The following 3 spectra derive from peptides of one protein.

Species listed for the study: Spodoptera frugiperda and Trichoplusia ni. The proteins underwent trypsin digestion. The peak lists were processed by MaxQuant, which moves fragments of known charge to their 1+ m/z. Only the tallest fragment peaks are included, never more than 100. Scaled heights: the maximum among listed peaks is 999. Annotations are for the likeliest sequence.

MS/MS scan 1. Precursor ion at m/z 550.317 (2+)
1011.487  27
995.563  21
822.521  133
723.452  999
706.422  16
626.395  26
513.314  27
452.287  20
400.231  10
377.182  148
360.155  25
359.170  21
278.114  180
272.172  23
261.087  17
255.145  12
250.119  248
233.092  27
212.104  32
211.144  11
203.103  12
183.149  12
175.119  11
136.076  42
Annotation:
  723.452 y6
  250.119 a2
  278.114 b2
  377.182 b3
  822.521 y7
  136.076 Y immonium
  513.314 y4
  626.395 y5
  360.155 b3-NH3
  272.172 y2
  359.170 b3-H2O
  452.287 PLLQ internal
  261.087 b2-NH3
  706.422 y6-NH3
  255.145 y2-NH3
  183.149 PL-CO internal
  175.119 y1
  211.144 PL internal
  400.231 y3
Interpretation: NYVPLLQPR, 0.99

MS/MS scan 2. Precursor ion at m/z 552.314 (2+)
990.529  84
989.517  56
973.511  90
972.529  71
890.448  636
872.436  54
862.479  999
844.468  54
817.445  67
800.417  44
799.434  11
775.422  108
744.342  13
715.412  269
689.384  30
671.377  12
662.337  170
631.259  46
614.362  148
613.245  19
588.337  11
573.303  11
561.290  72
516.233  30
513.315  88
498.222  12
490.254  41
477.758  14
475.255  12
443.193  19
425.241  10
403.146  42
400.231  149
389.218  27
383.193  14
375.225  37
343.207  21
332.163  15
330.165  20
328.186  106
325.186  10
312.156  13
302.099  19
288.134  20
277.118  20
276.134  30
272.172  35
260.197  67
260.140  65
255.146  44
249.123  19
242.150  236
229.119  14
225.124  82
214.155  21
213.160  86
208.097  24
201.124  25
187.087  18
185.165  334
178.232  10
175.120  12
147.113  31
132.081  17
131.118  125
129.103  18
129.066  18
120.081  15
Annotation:
  862.479 y8
  715.412 y7
  242.150 b2
  400.231 y4
  614.362 y6
  973.511 y9-NH3
  513.315 y5
  225.124 b2-NH3
  972.529 y9-H2O
  844.468 y8-H2O
  255.146 y2-NH3
  272.172 y2
  276.134 QF internal
  389.218 b3
  343.207 y3
  214.155 a2
  249.123 FT internal
  129.066 GA internal
  120.081 F immonium
  175.120 y1
  573.303 b5-H2O
Interpretation: LQFTTIGAPR, 0.99

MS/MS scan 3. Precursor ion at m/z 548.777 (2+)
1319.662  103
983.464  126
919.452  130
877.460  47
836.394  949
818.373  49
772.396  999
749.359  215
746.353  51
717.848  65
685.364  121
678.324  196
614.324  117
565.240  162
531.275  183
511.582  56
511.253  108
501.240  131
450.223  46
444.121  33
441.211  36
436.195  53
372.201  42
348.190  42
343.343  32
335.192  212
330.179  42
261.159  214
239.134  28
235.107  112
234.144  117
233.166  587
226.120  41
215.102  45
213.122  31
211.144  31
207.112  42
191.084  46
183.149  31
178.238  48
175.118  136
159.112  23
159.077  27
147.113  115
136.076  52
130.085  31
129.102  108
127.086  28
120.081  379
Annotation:
  772.396 y7-CH4SO
  836.394 y7
  233.166 a2
  120.081 F immonium
  749.359 y6
  261.159 b2
  678.324 y5
  565.240 y4
  175.118 y1
  501.240 y4-CH4SO
  983.464 y8
  685.364 y6-CH4SO
  614.324 y5-CH4SO
  235.107 FS internal
  436.195 y3
  818.373 y7-H2O
  348.190 b3
  330.179 b3-H2O
  207.112 FS-CO internal
  372.201 y3-CH4SO
  159.077 SA internal
Interpretation: LFSALENM[Oxidation]R, 0.99

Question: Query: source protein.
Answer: Retinal-specific ATP-binding cassette transporter-like isoform X1 (LOC113505221, A0A7E5WS46, Trichoplusia ni).